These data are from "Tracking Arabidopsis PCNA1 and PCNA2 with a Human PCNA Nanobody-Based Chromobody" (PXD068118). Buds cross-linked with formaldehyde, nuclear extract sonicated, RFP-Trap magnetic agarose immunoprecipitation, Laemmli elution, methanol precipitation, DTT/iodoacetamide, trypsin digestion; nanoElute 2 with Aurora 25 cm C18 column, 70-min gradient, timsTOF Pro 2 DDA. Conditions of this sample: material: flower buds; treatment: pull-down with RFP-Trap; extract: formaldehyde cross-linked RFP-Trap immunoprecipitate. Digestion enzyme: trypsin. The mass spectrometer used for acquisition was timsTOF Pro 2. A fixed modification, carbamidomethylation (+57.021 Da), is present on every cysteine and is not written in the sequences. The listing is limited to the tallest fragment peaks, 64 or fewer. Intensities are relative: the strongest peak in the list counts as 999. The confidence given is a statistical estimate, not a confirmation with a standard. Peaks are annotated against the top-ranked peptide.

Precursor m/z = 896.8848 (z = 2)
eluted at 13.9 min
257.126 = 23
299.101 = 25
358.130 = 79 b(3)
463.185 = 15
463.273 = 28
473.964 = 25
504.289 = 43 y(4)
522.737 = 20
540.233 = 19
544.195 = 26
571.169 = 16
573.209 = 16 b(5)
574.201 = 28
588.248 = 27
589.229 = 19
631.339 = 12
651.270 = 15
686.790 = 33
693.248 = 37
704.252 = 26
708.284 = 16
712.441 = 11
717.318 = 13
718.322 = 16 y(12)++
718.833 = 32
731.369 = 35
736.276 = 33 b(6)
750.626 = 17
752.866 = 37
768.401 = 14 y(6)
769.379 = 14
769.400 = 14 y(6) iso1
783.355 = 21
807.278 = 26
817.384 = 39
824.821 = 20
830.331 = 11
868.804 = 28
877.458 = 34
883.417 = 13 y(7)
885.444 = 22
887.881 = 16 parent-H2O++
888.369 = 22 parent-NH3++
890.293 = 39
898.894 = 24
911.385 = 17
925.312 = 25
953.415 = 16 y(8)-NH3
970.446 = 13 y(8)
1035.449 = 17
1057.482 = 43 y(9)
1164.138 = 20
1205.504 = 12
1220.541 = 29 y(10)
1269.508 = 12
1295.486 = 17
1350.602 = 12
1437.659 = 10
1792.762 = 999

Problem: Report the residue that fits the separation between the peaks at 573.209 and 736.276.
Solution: Subtraction gives 163.067, which matches the residue mass of tyrosine (Y) (163.063).

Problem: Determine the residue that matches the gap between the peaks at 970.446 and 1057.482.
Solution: The step is 87.036; serine (S) has residue mass 87.032 and matches it.

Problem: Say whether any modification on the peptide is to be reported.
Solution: Yes, the peptide bears acetylation on the N-terminus.

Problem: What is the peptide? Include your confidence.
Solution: [Acetyl]-ADESQYSSDTYSNKR
Assignment confidence: 99%